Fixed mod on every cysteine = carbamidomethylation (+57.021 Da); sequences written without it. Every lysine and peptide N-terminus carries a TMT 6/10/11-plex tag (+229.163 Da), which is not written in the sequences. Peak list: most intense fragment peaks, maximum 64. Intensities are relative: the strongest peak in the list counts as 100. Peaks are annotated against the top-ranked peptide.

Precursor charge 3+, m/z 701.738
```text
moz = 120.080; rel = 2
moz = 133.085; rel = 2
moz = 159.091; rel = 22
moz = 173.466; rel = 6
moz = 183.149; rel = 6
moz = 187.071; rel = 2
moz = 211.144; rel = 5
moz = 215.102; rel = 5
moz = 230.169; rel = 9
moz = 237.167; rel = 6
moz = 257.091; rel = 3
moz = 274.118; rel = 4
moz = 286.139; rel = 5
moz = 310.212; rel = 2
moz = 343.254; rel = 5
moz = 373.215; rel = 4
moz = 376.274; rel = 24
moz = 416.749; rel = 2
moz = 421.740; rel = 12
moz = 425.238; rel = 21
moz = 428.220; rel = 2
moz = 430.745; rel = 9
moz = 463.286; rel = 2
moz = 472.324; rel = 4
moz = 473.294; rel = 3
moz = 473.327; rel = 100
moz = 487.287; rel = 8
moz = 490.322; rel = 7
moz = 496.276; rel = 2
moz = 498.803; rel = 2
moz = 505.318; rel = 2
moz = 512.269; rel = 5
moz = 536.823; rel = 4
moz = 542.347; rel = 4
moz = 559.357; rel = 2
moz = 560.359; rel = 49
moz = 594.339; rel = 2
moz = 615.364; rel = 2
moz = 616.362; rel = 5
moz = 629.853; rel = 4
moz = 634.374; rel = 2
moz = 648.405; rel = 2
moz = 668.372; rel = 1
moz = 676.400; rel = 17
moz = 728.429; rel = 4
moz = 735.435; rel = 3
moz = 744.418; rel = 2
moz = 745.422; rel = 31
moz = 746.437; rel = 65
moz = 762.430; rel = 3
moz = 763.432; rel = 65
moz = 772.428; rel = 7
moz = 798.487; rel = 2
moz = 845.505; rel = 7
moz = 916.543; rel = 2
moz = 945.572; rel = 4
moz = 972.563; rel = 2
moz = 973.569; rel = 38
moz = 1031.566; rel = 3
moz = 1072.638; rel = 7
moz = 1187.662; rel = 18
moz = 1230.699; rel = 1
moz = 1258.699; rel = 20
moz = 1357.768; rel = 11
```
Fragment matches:
ion	m/z
y1 +K	376.27
y2 +P	473.33
y2(2+)	237.17
y3 +S	560.36
y4 +W	746.44
y5 +V	845.51
y6 +A	916.54
y7 +D	1031.57
b1 +L	343.25
b2 +F	490.32
b3 +W	676.40
b4 +S	763.43
b6 +PI	973.57
b7 +V	1072.64
b8 +D	1187.66
b9 +A	1258.70
b10 +V	1357.77
y3-H2O	542.35
y4-H2O	728.43
b4-H2O	745.42
a3	648.41
a4	735.44
a6	945.57
a9	1230.70
int PI-CO	183.15
int DA	187.07
int PI	211.14
int VD	215.10
int WS	274.12
int VDA	286.14
int PIV	310.21
int PIVD	425.24
int PIVDA	496.28
Imm-F	120.08
Imm-W	159.09
whole tag	230.17
Matches:
1. LFWSPIVDAVWSPK | 99%
PTMs: only the fixed ones; Bond coverage: 12 of 13; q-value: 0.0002; Protein: Uncharacterized protein (CTHT_0012660, G0S181); Taxon: Chaetomium thermophilum; Measured neutral mass: 2102.192 Da

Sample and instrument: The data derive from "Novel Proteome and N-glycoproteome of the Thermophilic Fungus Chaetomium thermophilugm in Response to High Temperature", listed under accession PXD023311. The sample was obtained from Thermochaetoides thermophila. Recorded for this sample: strain: CGMCC 3.17990; material: mycelium; medium: CCM medium; time: 3 days growth; temperature: 30, 50 and 55 °C mixed in one TMT set; fraction: 14. Protease used: trypsin. Mass spectrometer Q Exactive Plus, fragmentation HCD.